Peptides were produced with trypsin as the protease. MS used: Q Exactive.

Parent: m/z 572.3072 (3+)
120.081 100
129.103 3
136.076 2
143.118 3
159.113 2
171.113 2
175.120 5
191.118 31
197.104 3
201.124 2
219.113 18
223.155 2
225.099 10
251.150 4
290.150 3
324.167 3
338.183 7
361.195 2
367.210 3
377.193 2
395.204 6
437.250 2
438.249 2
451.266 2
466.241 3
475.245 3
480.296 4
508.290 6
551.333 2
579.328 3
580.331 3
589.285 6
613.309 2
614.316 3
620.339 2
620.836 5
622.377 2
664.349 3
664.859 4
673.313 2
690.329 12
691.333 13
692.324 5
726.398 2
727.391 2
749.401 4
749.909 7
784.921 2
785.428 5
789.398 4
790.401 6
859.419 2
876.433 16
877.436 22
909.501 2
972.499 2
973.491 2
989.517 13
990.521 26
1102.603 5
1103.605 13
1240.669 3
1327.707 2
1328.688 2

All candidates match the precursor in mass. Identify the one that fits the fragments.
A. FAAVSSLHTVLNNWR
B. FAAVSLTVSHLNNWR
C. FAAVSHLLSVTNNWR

C = FAAVSHLLSVTNNWR. Match counts for b and y ions: 9 for A, 9 for B and 17 for C.

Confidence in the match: high, 99%
Peak identities: imm(F) (120.081) | a2 (191.118) | b2 (219.113) | y7 (876.433) | y8 (989.517) | y5 (690.329) | internal SH (225.099) | internal SHL (338.183) | y4 (589.285) | y6++ (395.204) | y1 (175.120) | y9 (1102.603) | b12++ (620.836) | y6 (789.398) | internal HL (251.150) | b3 (290.150) | internal SH-CO (197.104) | internal VSH (324.167) | internal AV-CO (143.118) | y3 (475.245) | b12 (1240.669) | y2 (361.195) | internal HL-CO (223.155) | internal SHLL (451.266) | b7 (726.398) | y8-NH3 (972.499) | internal VSHL (437.250) | internal LS (201.124) | y10++ (620.339) | y5-NH3 (673.313) | internal AV (171.113) | b6 (613.309)